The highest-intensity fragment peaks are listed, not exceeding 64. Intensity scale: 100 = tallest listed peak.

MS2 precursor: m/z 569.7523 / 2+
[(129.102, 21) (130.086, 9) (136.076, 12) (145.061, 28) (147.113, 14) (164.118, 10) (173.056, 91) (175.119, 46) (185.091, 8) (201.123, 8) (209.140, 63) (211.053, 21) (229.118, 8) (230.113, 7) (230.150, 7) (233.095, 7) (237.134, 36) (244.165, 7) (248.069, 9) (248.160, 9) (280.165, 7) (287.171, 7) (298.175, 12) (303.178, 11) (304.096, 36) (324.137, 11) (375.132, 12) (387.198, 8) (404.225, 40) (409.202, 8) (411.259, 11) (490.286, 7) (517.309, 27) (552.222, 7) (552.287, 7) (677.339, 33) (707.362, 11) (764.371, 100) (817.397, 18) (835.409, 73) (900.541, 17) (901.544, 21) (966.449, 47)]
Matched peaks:
* 175.119 = y1 +R
* 303.178 = y2 +Q
* 404.225 = y3 +T
* 517.309 = y4 +I
* 677.339 = y5 +C(cam)
* 764.371 = y6 +S
* 835.409 = y7 +A
* 966.449 = y8 +M
* 173.056 = b1 +(carb)-E
* 304.096 = b2 +M
* 375.132 = b3 +A
* 387.198 = y3-NH3
* 817.397 = y7-H2O
* 409.202 = y7-H2O^2+
* 145.061 = a1
* 230.113 = internal TQ
* 248.069 = internal SC(cam)
Sequence: (carb)-EMASC(cam)ITQR, probability 0.99
Modified residues: carbamylation on the N-terminus and carbamidomethylation on C5
Error: -0.6 ppm
Order not fixed by the main ion series: none

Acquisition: Sample source (organism): Homo sapiens. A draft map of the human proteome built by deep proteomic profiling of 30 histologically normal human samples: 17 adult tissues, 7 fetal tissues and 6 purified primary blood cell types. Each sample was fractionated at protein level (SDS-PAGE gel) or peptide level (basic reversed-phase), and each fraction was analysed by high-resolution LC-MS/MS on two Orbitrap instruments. Sample conditions: clinical group: histologically normal; time: adult; material: CD4+ T cells; extract: basic reversed-phase peptide fractionation; method: basic reversed-phase fractionation, LTQ Orbitrap Elite; fraction: 22. Proteolysis: trypsin. The peptide ions were fragmented by HCD.